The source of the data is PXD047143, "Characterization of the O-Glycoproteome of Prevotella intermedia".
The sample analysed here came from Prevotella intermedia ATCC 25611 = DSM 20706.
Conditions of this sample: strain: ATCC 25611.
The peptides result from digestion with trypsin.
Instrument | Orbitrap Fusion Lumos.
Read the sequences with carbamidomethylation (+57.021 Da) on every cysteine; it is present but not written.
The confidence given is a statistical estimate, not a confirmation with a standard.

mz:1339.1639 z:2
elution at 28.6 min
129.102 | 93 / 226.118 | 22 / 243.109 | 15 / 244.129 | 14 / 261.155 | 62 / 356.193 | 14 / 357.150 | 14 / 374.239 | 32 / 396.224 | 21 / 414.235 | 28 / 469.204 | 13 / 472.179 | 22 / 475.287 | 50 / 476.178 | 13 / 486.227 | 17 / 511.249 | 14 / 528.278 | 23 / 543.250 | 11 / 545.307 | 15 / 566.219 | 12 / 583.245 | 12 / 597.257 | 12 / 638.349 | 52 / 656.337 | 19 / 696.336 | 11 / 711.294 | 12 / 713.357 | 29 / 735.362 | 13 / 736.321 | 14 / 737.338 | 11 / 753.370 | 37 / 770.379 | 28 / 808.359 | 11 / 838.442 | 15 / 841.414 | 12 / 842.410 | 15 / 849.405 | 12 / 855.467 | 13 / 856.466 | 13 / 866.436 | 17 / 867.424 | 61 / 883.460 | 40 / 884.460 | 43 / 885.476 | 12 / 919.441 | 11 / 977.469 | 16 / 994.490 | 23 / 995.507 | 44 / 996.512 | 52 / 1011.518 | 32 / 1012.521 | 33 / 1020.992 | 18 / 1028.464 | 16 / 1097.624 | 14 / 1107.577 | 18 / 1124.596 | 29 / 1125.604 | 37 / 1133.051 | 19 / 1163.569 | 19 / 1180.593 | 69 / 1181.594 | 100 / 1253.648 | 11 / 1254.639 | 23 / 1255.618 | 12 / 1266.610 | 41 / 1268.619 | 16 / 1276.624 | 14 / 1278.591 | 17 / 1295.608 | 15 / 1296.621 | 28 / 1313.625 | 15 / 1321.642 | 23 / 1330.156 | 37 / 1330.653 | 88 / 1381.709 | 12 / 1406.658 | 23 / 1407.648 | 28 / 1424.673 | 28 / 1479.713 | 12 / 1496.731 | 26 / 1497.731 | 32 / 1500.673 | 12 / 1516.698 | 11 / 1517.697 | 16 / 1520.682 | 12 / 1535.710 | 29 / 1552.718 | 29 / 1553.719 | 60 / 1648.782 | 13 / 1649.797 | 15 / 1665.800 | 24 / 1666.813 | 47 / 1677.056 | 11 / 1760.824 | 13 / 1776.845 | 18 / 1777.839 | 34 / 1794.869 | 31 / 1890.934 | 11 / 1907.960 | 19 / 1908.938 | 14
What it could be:
#1 GIKDNQNIQIEQDGQKNDYTLNK as its M+1 isotope [probable]
#2 GIKDNQNIQIEQDGQKDDYTLNK [outside chance]
More than one sequence is compatible with the scan.
Molecular formula: C112H182N34O42
Calculated mass: 2675.3151 Da
Share of listed intensity explained: 73%
Bonds covered: 17 of 22
Residues whose order the peaks leave open: G1-D4, G14-Q15, N22-K23
What each peak is for the first candidate:
y2	261.155
y3	374.239
y4	475.287
y5	638.349
y6	753.370
y7	867.424
y8	995.507
y10	1180.593
y11	1295.608
y13	1552.718
y14	1665.800
b4	414.235
b5	528.278
b6	656.337
b7	770.379
b8	883.460
b9	1011.518
b10	1124.596
b11	1253.648
b12	1381.709
b13	1496.731
b15^2	841.414
y1-H2O	129.102
y2-NH3	244.129
y6-H2O	735.362
y7-H2O	849.405
y10-NH3	1163.569
y11-NH3	1278.591
y12-NH3	1406.658
y13-NH3	1535.710
y14-NH3	1648.782
y15-NH3	1776.845
b4-H2O	396.224
b5-NH3	511.249
b8-NH3	866.436
b9-NH3	994.490
b10-NH3	1107.577
b13-NH3	1479.713
a8	855.467
parent-NH3^2	1330.156
internal NQ	243.109
internal QNI	356.193
internal NQN	357.150
internal DNQN	472.179
internal KDNQ	486.227
a8+i	856.466
b8+i	884.460
y8+i	996.512
b9+i	1012.521
b10+i	1125.604
y10+i	1181.594
y11+i	1296.621
parent-NH3^2+i	1330.653
b13+i	1497.731
y13+i	1553.719
y14-NH3+i	1649.797
y14+i	1666.813
y15-NH3+i	1777.839